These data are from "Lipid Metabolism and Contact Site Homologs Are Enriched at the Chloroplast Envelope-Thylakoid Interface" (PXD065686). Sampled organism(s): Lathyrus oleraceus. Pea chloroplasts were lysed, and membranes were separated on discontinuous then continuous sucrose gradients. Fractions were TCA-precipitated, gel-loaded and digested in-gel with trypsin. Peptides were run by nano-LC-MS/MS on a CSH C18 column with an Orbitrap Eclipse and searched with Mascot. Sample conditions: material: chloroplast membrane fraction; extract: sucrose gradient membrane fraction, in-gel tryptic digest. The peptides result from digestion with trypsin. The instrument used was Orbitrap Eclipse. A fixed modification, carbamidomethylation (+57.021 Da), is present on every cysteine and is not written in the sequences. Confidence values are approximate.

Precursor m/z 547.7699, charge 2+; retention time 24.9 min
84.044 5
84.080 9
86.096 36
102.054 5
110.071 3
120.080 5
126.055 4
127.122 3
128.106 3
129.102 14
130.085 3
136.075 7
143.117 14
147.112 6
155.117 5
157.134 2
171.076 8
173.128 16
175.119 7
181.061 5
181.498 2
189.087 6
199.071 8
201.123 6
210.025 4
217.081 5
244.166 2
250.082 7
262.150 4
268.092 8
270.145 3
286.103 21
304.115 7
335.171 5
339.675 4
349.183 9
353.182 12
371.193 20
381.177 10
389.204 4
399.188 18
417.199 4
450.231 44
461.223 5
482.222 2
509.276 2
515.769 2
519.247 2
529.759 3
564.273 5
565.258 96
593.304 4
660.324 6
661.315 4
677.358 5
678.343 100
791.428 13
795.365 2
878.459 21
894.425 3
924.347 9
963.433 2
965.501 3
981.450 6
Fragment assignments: 84.044 immonium E-18, 86.096 immonium L/I, 102.054 a(1), 173.128 internal-SI-28, 175.119 y(1), 189.087 a(2), 199.071 b(2)-18, 201.123 internal-SI, 217.081 b(2), 262.150 y(2), 286.103 b(3)-18, 304.115 b(3), 339.675 y(6)(2+), 349.183 y(3), 389.204 a(4), 399.188 b(4)-18, 417.199 b(4), 450.231 y(4), 565.258 y(5), 661.315 y(6)-17, 678.343 y(6), 791.428 y(7), 878.459 y(8), 965.501 y(9)
Candidate: ESSILN(deam)TSSR (confidence 99%)
Modifications: deamidation on N6
Elemental formula: C43H75N13O20
Monoisotopic mass: 1093.5251 Da
Share of listed intensity explained: 66%
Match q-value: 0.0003
Source protein: PsbP domain-containing protein 1 (KIW84_030677, A0A9D5AUA0)
Taxon: Pisum sativum